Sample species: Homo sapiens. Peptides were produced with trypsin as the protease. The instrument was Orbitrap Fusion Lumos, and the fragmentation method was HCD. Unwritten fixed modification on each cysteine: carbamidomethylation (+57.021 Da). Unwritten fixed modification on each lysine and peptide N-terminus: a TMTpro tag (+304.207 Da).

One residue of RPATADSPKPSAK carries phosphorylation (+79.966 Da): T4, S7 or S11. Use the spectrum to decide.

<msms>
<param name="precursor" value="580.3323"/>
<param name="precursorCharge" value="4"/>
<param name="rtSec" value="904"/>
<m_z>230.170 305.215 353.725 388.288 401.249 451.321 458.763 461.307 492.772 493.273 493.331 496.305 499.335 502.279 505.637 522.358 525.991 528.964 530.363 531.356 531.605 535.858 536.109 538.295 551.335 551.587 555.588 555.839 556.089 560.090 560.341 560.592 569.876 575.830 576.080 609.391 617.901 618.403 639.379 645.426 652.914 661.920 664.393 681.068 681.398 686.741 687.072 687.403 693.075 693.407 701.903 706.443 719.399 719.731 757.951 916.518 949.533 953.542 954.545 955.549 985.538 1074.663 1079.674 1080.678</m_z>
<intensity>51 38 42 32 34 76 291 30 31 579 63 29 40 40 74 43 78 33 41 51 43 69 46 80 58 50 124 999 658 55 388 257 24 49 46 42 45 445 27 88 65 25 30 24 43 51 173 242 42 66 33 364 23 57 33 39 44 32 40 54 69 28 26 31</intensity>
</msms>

The ion evidence from b5 2+ at 401.249, b6 2+ at 458.763 and b6 at 916.518 matches a modified S7 and not a modification on T4. It is S7, and not S11, that fits b9 3+ at 538.295, y6 2+ at 618.403 and y4 at 706.443. The location is S7: RPATADS(ph)PKPSAK.

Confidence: 99%
Annotation:
555.839,prec-H3PO4 4+
556.089,prec-H3PO4 4+ M+1
493.273,b7-H3PO4 2+
618.403,y6 2+
706.443,y4
458.763,b6 2+
538.295,b9 3+
451.321,y1
985.538,b7-H3PO4
652.914,y7-H3PO4 2+
575.830,prec-H2O 4+
576.080,prec-NH3 4+
522.358,y2
609.391,y3
353.725,y4 2+
530.363,internal PK
916.518,b6
305.215,whole tag
401.249,b5 2+
701.903,y7 2+
757.951,b9-H3PO4 2+
569.876,y5 2+